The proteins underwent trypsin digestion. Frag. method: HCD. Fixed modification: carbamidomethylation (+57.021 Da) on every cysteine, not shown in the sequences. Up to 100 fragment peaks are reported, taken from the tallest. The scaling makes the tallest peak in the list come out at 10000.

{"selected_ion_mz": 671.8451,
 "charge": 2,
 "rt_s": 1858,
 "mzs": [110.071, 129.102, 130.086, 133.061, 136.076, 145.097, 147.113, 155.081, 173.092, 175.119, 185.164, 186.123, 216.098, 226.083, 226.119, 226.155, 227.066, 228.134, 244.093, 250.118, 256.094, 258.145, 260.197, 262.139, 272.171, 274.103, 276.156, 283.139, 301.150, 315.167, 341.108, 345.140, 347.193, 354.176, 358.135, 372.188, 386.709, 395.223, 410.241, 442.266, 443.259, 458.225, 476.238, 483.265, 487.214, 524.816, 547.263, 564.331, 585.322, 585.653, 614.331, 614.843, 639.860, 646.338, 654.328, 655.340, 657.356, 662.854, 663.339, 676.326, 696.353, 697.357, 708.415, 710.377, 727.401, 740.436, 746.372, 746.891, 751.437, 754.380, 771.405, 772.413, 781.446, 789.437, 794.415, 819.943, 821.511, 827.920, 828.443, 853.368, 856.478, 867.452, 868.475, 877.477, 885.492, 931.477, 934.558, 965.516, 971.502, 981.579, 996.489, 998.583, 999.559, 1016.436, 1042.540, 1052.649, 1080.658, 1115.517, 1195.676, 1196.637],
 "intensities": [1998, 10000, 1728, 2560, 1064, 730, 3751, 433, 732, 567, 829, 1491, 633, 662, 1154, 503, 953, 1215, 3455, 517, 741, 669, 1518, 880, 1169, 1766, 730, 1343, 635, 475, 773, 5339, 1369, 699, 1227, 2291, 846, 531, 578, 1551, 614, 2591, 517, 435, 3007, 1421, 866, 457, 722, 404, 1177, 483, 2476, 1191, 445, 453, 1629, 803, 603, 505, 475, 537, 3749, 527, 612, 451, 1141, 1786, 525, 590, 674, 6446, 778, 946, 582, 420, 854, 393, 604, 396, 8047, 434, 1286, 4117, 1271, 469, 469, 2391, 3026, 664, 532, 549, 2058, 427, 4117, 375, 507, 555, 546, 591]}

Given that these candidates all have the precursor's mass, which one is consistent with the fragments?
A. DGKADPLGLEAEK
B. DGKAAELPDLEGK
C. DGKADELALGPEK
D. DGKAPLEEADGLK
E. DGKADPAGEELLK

A - DGKADPLGLEAEK. Counting the matched b and y ions gives 16 for A, 6 for B, 9 for C, 7 for D and 9 for E.

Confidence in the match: 99%
Assignments: {"129.102": "y1-H2O", "130.086": "y1-NH3", "147.113": "y1", "258.145": "y2-H2O", "276.156": "y2", "283.139": "b3-H2O", "301.150": "b3", "315.167": "int(KAD)", "347.193": "y3", "354.176": "b4-H2O", "372.188": "b4", "458.225": "y4-H2O", "476.238": "y4", "487.214": "b5", "614.331": "y12++", "646.338": "y6", "663.339": "p-NH3++", "697.357": "b7", "754.380": "b8", "856.478": "y8", "867.452": "b9", "971.502": "y9", "996.489": "b10", "1042.540": "y10"}